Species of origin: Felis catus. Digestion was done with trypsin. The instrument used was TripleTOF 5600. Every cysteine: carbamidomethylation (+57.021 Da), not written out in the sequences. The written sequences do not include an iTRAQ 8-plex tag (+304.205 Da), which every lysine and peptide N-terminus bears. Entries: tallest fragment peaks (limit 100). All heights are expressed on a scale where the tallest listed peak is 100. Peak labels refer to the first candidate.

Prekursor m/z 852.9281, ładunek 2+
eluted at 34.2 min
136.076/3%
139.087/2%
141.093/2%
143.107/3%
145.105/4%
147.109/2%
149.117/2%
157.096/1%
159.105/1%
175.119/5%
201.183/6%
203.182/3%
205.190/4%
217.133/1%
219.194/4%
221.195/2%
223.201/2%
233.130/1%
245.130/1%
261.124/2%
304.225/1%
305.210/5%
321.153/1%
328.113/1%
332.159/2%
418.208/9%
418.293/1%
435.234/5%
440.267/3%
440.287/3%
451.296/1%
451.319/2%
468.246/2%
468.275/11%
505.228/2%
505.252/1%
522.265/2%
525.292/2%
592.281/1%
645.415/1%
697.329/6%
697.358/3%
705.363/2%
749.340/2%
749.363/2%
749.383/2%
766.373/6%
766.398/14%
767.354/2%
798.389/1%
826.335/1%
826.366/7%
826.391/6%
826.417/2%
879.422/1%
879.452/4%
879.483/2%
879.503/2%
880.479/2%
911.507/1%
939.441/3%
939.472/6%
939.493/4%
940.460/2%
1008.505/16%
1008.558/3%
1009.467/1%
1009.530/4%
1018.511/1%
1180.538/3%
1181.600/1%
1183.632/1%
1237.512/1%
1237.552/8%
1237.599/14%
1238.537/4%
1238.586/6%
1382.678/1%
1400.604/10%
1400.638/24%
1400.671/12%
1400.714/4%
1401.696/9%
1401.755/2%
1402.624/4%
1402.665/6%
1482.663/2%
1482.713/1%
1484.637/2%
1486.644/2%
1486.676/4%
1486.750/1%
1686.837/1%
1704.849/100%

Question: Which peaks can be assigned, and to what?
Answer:
136.08 Y immonium
175.12 y1
321.15 y2-NH3
332.16 internal PFS
418.21 y3-NH3
435.23 y3
440.29 a1
468.28 b1
522.27 y4
525.29 b2
697.36 b4
749.36 y6-NH3
766.40 y6
798.39 a5
826.39 b5
879.48 y7
939.47 b6
1008.51 y8
1018.51 b7-H2O
1237.60 y11
1704.85 precursor

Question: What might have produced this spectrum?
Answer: YGGDEIPFSPYR, 99%

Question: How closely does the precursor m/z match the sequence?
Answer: The mass error is -2.7 ppm, as the calculated m/z is 852.9304.